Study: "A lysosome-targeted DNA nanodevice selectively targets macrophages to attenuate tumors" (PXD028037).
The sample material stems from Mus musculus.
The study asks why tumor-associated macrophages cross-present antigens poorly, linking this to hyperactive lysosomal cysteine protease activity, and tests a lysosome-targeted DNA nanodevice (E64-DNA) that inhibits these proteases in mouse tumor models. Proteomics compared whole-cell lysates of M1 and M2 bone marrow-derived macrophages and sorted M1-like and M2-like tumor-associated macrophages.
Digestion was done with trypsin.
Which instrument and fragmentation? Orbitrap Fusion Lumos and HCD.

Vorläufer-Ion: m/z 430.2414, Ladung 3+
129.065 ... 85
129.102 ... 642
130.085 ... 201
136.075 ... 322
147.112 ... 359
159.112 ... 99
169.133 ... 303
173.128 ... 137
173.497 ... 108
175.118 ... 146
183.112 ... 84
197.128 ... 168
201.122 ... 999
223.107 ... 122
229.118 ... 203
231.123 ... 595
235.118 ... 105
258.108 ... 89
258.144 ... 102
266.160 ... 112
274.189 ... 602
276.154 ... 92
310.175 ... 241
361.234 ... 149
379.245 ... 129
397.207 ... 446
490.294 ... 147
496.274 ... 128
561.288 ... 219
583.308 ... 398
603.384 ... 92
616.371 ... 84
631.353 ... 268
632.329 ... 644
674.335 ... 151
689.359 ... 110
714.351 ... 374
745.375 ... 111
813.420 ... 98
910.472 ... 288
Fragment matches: y1 +K (147.112) | y2 +Y (310.175) | y3 +S (397.207) | y4 +V (496.274) | y5 +S (583.308) | y6 +M (714.351) | y7 +V (813.420) | y8 +P (910.472) | b3 +LKH (379.245) | y1-H2O (129.102) | y1-NH3 (130.085) | b3-H2O (361.234) | Y immonium (136.075)
Best match: LKHPVMSVSYK
Confidence: 99%
Modifications: none
Molecular formula: C59H97N15O15S
Monoisotopic mass: 1287.7009 Da
Precursor error: +1.1 ppm
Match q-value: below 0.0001
Taxon: Mus musculus
Residues whose order the peaks leave open: L1-H3